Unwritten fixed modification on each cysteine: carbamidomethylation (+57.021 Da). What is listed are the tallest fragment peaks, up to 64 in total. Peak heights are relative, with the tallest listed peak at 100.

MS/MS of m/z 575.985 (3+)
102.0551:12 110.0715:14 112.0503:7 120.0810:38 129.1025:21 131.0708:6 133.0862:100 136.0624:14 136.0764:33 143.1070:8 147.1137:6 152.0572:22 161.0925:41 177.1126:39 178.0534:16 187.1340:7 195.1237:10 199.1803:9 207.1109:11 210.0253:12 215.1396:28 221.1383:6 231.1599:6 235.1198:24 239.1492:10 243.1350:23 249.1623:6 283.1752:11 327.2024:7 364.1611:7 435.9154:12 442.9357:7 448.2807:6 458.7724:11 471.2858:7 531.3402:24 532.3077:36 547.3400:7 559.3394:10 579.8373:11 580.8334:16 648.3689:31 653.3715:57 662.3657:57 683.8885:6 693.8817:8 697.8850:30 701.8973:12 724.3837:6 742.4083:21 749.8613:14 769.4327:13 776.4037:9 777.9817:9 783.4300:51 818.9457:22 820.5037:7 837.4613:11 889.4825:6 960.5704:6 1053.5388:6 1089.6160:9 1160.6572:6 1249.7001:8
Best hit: LEPHEGLLLRFPYAA
Estimated confidence: high
PTMs: none; Formula: C82H124N20O21; Cleavages seen: 11 of 14; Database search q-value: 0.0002; Taxon: Homo sapiens; Neutral mass: 1724.933 Da
What each peak is: y(2) = 161.0925, y(6) = 724.3837, y(7) = 837.4613, y(11) = 1249.7001, y(12)^2 = 693.8817, y(13)^2 = 742.4083, b(2) = 243.1350, b(7) = 776.4037, b(8) = 889.4825, b(10)^2 = 579.8373, b(11)^2 = 653.3715, b(12)^2 = 701.8973, b(13)^2 = 783.4300, b(14)^2 = 818.9457, a(2) = 215.1396, internal-EPH = 364.1611, imm(E) = 102.0551, imm(H) = 110.0715, imm(F) = 120.0810, imm(Y) = 136.0764

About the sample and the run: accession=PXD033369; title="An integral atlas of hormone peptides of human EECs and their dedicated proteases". The sample was taken from Homo sapiens. Human ileum-derived organoids with doxycycline-inducible NEUROG3 were differentiated into enteroendocrine cells to study prohormone processing. CRISPR-Cas9 knockouts of hormone-processing proteases (PCSK1, PCSK2, PCSK1/PCSK2, CPE, CPB1 and others) were compared with parental and wild-type sibling clones by peptidomics of intracellular lysates and stimulated secretomes, in technical triplicates. Sample details: genotype: wild type. Proteins were digested with trypsin. Spectra were acquired on Orbitrap Exploris 480.